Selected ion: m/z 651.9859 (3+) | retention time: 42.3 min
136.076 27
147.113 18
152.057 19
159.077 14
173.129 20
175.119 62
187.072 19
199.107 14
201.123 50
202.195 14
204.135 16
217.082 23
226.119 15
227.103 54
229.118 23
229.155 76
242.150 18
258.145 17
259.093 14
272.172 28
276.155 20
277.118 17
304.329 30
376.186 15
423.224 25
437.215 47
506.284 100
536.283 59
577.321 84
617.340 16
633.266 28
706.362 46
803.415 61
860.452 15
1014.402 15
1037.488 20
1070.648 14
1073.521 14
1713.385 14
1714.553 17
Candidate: ADIHVVDTGENPEAPHPR
Est. probability: 0.99
Alternative assignments: n/a
Modified residues: none | Molecular formula: C83H128N26O29 | Theoretical neutral mass: 1952.9341 Da | Mass error: +0.9 ppm | Intensity explained: 60% | Bond coverage: 10 of 17 | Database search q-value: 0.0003 | Neutral mass: 1952.936 Da | Order not fixed by the main ion series: A1-D2, I3-H4, V6-E10, P15-H16
Peaks accounted for:
175.12 y1+
272.17 y2+
506.28 y4+
577.32 y5+
706.36 y6+
803.42 y7+
187.07 b2+
437.22 b4+
536.28 b5+
1037.49 b10+
617.34 b6-H2O+
159.08 a2+
199.11 int(PE-CO)
201.12 int(DI-CO)
217.08 int(DT)
227.10 int(PE)
229.12 int(DI)

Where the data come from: Peptides were generated by digestion with trypsin. Acquisition instrument: Q Exactive.